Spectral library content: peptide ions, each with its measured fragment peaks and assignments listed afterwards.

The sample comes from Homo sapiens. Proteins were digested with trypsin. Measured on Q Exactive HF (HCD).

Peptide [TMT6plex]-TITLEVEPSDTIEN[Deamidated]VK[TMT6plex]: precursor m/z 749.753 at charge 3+
- 124.0872 Th / 3
- 136.0758 Th / 6
- 141.1023 Th / 3
- 157.0972 Th / 9 = internal PS-CO
- 159.0918 Th / 12
- 169.0972 Th / 7
- 176.1597 Th / 3
- 185.0922 Th / 13 = internal PS
- 187.1442 Th / 7 = internal IT-CO
- 190.0533 Th / 11
- 199.0715 Th / 3 = internal DT-H2O
- 201.1233 Th / 3 = internal EV-CO
- 209.0922 Th / 6
- 213.0871 Th / 6
- 215.1391 Th / 5 = internal IT
- 217.0820 Th / 6 = internal DT
- 229.1182 Th / 3 = internal EV
- 230.1704 Th / 37 = cleaved tag
- 230.1765 Th / 3
- 231.0977 Th / 4
- 243.1339 Th / 4 = internal LE
- 268.1655 Th / 4
- 273.0903 Th / 4
- 282.1086 Th / 12 = internal PSD-H2O
- 286.1034 Th / 8 = internal SDT-H2O
- 300.1190 Th / 20 = internal PSD
- 303.2230 Th / 5 = a1
- 304.1140 Th / 5 = internal SDT
- 331.2178 Th / 16 = b1
- 373.1717 Th / 3
- 376.2758 Th / 64 = y1
- 383.1563 Th / 22
- 401.1669 Th / 10 = internal PSDT
- 402.1330 Th / 5
- 416.3074 Th / 5 = a2
- 444.3019 Th / 19 = b2
- 468.2451 Th / 3
- 475.3443 Th / 51 = y2
- 489.3600 Th / 15
- 501.3232 Th / 6
- 505.3184 Th / 5
- 527.3394 Th / 12 = b3-H2O
- 545.3500 Th / 37 = b3
- 586.3464 Th / 3
- 590.3714 Th / 31 = y3
- 604.3871 Th / 4
- 630.4391 Th / 6 = a4
- 640.4233 Th / 10 = b4-H2O
- 658.4338 Th / 34 = b4
- 689.3300 Th / 3
- 699.4311 Th / 4
- 701.4036 Th / 8 = y4-H2O
- 701.4396 Th / 11
- 719.4138 Th / 47 = y4
- 759.4814 Th / 13 = a5
- 770.4667 Th / 8
- 787.4763 Th / 100 = b5
- 832.4977 Th / 12 = y5
- 858.5484 Th / 4 = a6
- 886.5447 Th / 31 = b6
- 933.5464 Th / 6 = y6
- 987.5925 Th / 4 = a7
- 1015.5875 Th / 39 = b7
- 1232.6577 Th / 5 = y9
Reliability: 99%

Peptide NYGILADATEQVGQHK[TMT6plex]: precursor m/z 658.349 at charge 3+
- 110.0716 Th / 24 = immonium H
- 120.0810 Th / 7
- 136.0757 Th / 77 = immonium Y
- 143.1179 Th / 15 = internal GI-CO
- 146.0601 Th / 24
- 155.0815 Th / 11 = internal AT-H2O
- 157.1335 Th / 6 = internal LA-CO
- 159.0764 Th / 6 = internal AD-CO
- 170.0560 Th / 24
- 171.1128 Th / 9 = internal GI
- 173.0922 Th / 5 = internal AT
- 175.1190 Th / 8
- 185.1279 Th / 11 = internal LA
- 187.0714 Th / 13 = internal AD
- 188.0706 Th / 10
- 191.0815 Th / 9
- 213.0870 Th / 10 = internal TE-H2O
- 230.1702 Th / 52 = cleaved tag
- 230.1766 Th / 12
- 231.0975 Th / 10 = internal TE
- 233.0921 Th / 22
- 240.0978 Th / 12 = internal EQ-H2O
- 250.1186 Th / 60 = a2
- 257.1709 Th / 8 = y2++
- 258.1085 Th / 14 = internal EQ
- 261.0870 Th / 53 = b2-NH3
- 270.1084 Th / 13 = internal DAT-H2O
- 278.1135 Th / 100 = b2
- 284.1969 Th / 7 = internal GIL
- 288.1188 Th / 7 = internal DAT
- 300.1554 Th / 16 = internal LAD
- 316.1655 Th / 8
- 317.1244 Th / 5 = b3-H2O
- 318.1084 Th / 21 = b3-NH3
- 323.1349 Th / 5
- 335.1348 Th / 69 = b3
- 341.1458 Th / 12 = internal TEQ-H2O
- 349.7107 Th / 7 = y4++
- 359.1561 Th / 14 = internal TEQ
- 359.2145 Th / 5
- 376.2757 Th / 81 = y1
- 399.1513 Th / 7
- 399.2454 Th / 5 = y5++
- 400.7064 Th / 5
- 403.1975 Th / 5
- 415.2358 Th / 5
- 454.2694 Th / 5
- 454.7601 Th / 7 = y6-NH3++
- 456.2220 Th / 9
- 470.1882 Th / 6
- 513.3348 Th / 69 = y2
- 609.3090 Th / 14
- 624.3662 Th / 8 = y3-NH3
- 641.3928 Th / 9 = y3
- 681.3874 Th / 8 = y4-NH3
- 698.4146 Th / 79 = y4
- 717.3671 Th / 6
- 726.3834 Th / 10
- 797.4831 Th / 32 = y5
- 908.5140 Th / 10 = y6-NH3
- 925.5422 Th / 6 = y6
- 1054.5845 Th / 7 = y7
- 1063.5160 Th / 7
- 1156.5861 Th / 5
Reliability: 99%

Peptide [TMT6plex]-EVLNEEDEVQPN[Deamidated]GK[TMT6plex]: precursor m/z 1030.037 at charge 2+
- 136.0757 Th / 9
- 138.0550 Th / 8
- 168.0654 Th / 3
- 173.1496 Th / 9
- 175.1189 Th / 5
- 175.1563 Th / 2
- 176.1597 Th / 3
- 185.1272 Th / 4
- 186.1529 Th / 5
- 188.1597 Th / 6
- 198.0760 Th / 14
- 201.1234 Th / 2
- 204.0868 Th / 4
- 228.1340 Th / 3 = internal LN
- 230.1702 Th / 78 = cleaved tag
- 230.1765 Th / 17
- 245.0768 Th / 4 = internal ED
- 248.1806 Th / 3
- 284.1239 Th / 3
- 304.3646 Th / 3
- 331.2176 Th / 17 = a1
- 341.1455 Th / 5 = internal QPN[Deamidated]
- 359.2124 Th / 57 = b1
- 376.2756 Th / 30 = y1
- 384.2957 Th / 4
- 430.2860 Th / 13 = a2
- 433.2970 Th / 100 = y2
- 447.3131 Th / 5
- 458.2811 Th / 32 = b2
- 463.3071 Th / 6
- 475.3444 Th / 3
- 491.2587 Th / 3
- 498.3394 Th / 3
- 502.3186 Th / 8
- 531.2979 Th / 3 = y3-NH3
- 548.3245 Th / 21 = y3
- 571.3653 Th / 17 = b3
- 589.3867 Th / 12
- 594.3823 Th / 4
- 627.3671 Th / 4 = y4-H2O
- 645.3768 Th / 38 = y4
- 685.4078 Th / 13 = b4
- 704.4141 Th / 3
- 755.4249 Th / 4
- 756.4091 Th / 5 = y5-NH3
- 757.4450 Th / 6
- 775.4512 Th / 4
- 786.4532 Th / 6 = a5
- 814.4495 Th / 8 = b5
- 834.4104 Th / 3
- 872.4722 Th / 4
- 888.5365 Th / 4
- 943.4946 Th / 5 = b6
- 987.4996 Th / 7
- 987.6066 Th / 12
- 1013.4791 Th / 5
- 1013.5836 Th / 11
- 1052.5387 Th / 2
- 1058.5206 Th / 18 = b7
- 1159.5675 Th / 4 = a8
- 1187.5619 Th / 18 = b8
- 1286.6305 Th / 6 = b9
- 1414.6919 Th / 3 = b10
- 1415.6940 Th / 4 = b10 iso1
Reliability: 99%